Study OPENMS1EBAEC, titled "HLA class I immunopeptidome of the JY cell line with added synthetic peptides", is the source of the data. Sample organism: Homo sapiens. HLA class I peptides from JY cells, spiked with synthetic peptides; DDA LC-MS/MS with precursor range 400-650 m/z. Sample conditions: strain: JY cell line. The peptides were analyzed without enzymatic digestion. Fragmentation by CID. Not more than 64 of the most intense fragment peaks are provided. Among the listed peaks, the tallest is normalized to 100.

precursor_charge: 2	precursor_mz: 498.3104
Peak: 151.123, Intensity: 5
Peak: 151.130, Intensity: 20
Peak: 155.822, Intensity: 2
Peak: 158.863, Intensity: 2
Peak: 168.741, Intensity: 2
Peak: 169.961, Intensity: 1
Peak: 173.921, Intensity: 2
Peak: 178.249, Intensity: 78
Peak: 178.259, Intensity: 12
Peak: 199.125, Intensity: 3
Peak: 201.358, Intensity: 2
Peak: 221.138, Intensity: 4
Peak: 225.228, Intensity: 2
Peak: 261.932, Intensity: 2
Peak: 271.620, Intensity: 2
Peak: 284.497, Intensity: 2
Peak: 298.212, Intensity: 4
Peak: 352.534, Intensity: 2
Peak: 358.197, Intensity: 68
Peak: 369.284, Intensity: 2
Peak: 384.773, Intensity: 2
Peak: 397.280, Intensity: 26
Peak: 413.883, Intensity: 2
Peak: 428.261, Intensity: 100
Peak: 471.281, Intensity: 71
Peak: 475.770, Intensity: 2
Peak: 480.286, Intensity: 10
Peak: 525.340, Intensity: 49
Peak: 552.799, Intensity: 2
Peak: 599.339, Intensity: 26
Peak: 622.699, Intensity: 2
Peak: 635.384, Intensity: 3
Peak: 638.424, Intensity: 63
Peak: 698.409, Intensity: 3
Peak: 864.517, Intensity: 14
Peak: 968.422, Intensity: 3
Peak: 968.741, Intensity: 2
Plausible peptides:
  ALLVQLPEL, 0.99
PTMs: none
Calculated mass: 994.6063 Da
Explained intensity: 54%
Backbone bonds with an ion: 5 of 8
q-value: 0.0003
Observed mass: 994.606 Da
Residues the ladder does not order: A1-L3, P7-E8
Interpreted peaks:
| m/z | ion |
|---|---|
| 471.281 | y4+ |
| 358.197 | y3+ |
| 638.424 | b6+ |
| 525.340 | b5+ |
| 599.339 | y5+ |
| 397.280 | b4+ |
| 864.517 | b8+ |
| 298.212 | b3+ |
| 698.409 | y6+ |
| 369.284 | a4+ |